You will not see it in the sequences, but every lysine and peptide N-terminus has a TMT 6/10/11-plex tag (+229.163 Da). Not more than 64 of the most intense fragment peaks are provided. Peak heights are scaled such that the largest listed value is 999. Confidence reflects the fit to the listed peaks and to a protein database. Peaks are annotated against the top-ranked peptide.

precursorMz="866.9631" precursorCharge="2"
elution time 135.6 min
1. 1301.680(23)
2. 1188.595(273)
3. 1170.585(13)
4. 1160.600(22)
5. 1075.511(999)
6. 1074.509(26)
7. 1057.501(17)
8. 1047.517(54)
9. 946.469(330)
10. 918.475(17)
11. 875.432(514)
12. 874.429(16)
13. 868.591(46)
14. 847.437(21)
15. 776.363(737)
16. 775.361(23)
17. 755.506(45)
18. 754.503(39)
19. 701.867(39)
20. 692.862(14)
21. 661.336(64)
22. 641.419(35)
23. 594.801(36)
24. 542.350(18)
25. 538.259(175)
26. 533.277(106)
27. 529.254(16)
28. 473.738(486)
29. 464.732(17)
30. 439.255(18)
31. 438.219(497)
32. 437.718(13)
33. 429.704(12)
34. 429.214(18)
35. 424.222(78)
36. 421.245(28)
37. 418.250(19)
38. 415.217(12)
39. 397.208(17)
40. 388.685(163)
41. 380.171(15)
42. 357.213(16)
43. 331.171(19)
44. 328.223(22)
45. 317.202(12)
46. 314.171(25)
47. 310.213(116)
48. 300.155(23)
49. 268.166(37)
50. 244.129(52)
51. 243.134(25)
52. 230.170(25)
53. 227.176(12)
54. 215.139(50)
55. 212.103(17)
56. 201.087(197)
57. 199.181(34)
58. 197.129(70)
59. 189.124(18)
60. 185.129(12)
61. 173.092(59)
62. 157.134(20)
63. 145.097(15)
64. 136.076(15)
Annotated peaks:
m/z 189.124: y2
m/z 317.202: b1
m/z 418.250: b2
m/z 533.277: b3
m/z 661.336: b4
m/z 776.363: b5
m/z 875.432: b6
m/z 946.469: b7
m/z 1075.511: b8
m/z 1188.595: b9
m/z 1301.680: b10
m/z 1057.501: b8-H2O
m/z 1170.585: b9-H2O
m/z 847.437: a6
m/z 918.475: a7
m/z 1047.517: a8
m/z 1160.600: a9
m/z 145.097: int(TA-CO)
m/z 157.134: int(AI-CO)
m/z 173.092: int(TA)
m/z 185.129: int(AI)
m/z 197.129: int(IT-H2O)
m/z 199.181: int(LI-CO)
m/z 201.087: int(AE)
m/z 215.139: int(IT)
m/z 227.176: int(LI)
m/z 243.134: int(EL)
m/z 244.129: int(TAA)
m/z 300.155: int(VAE)
m/z 310.213: int(LIT-H2O)
m/z 314.171: int(AEL)
m/z 328.223: int(LIT)
m/z 357.213: int(ITAA)
m/z 230.170: cleaved tag
Rank 1: STDQDVAELITAAIG, probability 0.99
Mods: only the fixed ones
Chemical formula: C71[13C]4H126N17[15N]O28
Precursor error: +1.3 ppm
Share of listed intensity explained: 67%
Bond coverage: 11 of 14
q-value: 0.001
Measured neutral mass: 1731.912 Da
Residues the ladder does not order: T11-A13, I14-G15

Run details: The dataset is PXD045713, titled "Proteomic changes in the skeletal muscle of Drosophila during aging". The analysed material came from Drosophila melanogaster. The sample: run type: fraction series; strain: w1118; material: thorax (skeletal muscle), male; mixed conditions: age 1 week and 8 weeks; fraction: 15. Digestion was done with trypsin. These are HCD spectra acquired on Orbitrap Fusion.